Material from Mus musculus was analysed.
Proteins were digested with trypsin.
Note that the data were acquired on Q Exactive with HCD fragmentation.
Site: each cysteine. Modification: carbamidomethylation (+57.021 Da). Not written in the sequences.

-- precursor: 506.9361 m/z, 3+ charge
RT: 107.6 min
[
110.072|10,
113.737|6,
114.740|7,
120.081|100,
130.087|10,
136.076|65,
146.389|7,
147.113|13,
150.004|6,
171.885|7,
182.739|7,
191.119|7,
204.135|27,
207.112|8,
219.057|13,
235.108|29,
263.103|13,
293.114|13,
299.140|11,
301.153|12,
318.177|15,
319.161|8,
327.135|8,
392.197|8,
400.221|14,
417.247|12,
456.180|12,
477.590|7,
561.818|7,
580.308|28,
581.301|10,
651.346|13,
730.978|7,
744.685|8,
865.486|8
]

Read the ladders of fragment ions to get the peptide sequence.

Neutral precursor mass: 1517.786 Da, from m/z 506.9361 at charge 3+.

y series, reading in from the C-terminus, initial value water plus a proton (19.018):
y1 147.113: +128.095 = K
y2 204.135: +57.022 = G
y3 318.177: +114.042 = N
y4 417.247: +99.070 = V
y5 580.308: +163.061 = Y
y6 651.346: +71.038 = A
From the final y ion to the whole peptide (MH+): 867.45 = unidentified residues

Take a proton (1.007) as the start and read the b series from the N-terminus:
b2 327.135: +326.128 = possibly Y + Y
b3 456.180: +129.045 = E

b 456.180 plus y 651.346 differs from the neutral mass plus two protons by 412.28 = unidentified residues

Putting the steps together: <326.128>E<412.28>AYVNGK. This is not a full sequence.

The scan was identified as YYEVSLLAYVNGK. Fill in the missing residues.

326.128 Da is YY, whose residues add up to 326.127.
412.28 Da is VSLL, whose residues add up to 412.269.
Its calculated mass is 1517.777 Da, and the precursor gives 1517.786.

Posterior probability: 99%
Identified fragments: y1-NH3 (130.087); Imm-Y (136.076); y1 (147.113); y2 (204.135); int AY-CO (207.112); int AY (235.108); int YE (293.114); a2 (299.140); y3-NH3 (301.153); y3 (318.177); b2 (327.135); y4-NH3 (400.221); y4 (417.247); b3 (456.180); y5 (580.308); y6 (651.346)